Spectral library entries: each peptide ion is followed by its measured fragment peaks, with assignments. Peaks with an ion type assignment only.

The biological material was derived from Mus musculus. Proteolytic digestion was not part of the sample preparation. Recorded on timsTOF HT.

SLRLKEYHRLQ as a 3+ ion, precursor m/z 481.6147
727.449=45 (b6); 716.379=65 (y5); 621.861=29 (y9²⁺); 598.407=44 (b5); 553.325=100 (y4);
535.302=28 (y8-NH3²⁺); 475.940=77 (p-NH3³⁺); 414.215=49 (y6-H2O²⁺); 398.290=44 (int RLK); 364.234=51 (b6²⁺);
358.694=87 (y5²⁺); 357.225=42 (b3); 350.187=30 (y5-NH3²⁺)
Confidence: secure

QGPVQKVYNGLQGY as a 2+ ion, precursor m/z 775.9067
1041.538=22 (y9); 814.367=55 (y7); 767.398=100 (p-NH3²⁺); 766.906=52 (p-H2O²⁺); 737.441=24 (b7);
720.404=54 (b7-NH3); 685.361=60 (b13²⁺); 676.362=41 (b13-H2O²⁺); 656.856=62 (b12²⁺); 651.308=36 (y6);
648.337=27 (b12-NH3²⁺); 592.824=36 (b11²⁺); 584.313=24 (b11-NH3²⁺); 537.260=25 (y5); 527.771=24 (b10-NH3²⁺);
492.265=22 (b5-H2O); 367.162=66 (y3); 350.138=26 (y3-NH3)
Confidence: secure

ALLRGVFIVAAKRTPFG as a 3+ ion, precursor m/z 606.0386
969.630=15 (b9); 946.547=61 (y9); 870.559=100 (b8); 847.483=95 (y8); 842.562=18 (a8);
830.445=7 (y8-NH3); 776.444=57 (y7); 757.471=71 (b7); 729.478=19 (a7); 705.410=35 (y6);
698.454=7 (b13²⁺); 610.407=28 (b6); 600.366=7 (p-NH3³⁺); 577.307=22 (y5); 530.328=10 (y10²⁺);
494.315=7 (b5-NH3); 473.782=8 (y9²⁺); 388.723=14 (y7²⁺); 353.210=7 (y6²⁺); 320.163=9 (y3)
Confidence: secure

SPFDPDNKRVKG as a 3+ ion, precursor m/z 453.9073
913.526=8 (y8); 816.469=11 (y7); 701.443=28 (y6); 636.840=44 (y11²⁺); 588.316=100 (y10²⁺);
587.394=5 (y5); 579.803=9 (y10-NH3²⁺); 515.283=29 (y9²⁺+i); 514.783=27 (y9²⁺); 512.374=6 (int KRVK);
459.311=9 (y4); 457.768=76 (y8²⁺+i); 457.270=69 (y8²⁺); 448.755=26 (y8-NH3²⁺); 448.264=4 (y8-H2O²⁺);
448.240=9 (p-NH3³⁺); 447.181=8 (b4); 442.208=5 (b8-H2O²⁺); 424.897=77 (y11³⁺); 408.740=4 (y7²⁺);
351.227=20 (y6²⁺); 342.713=7 (y6-NH3²⁺); 303.206=9 (y3)
Confidence: secure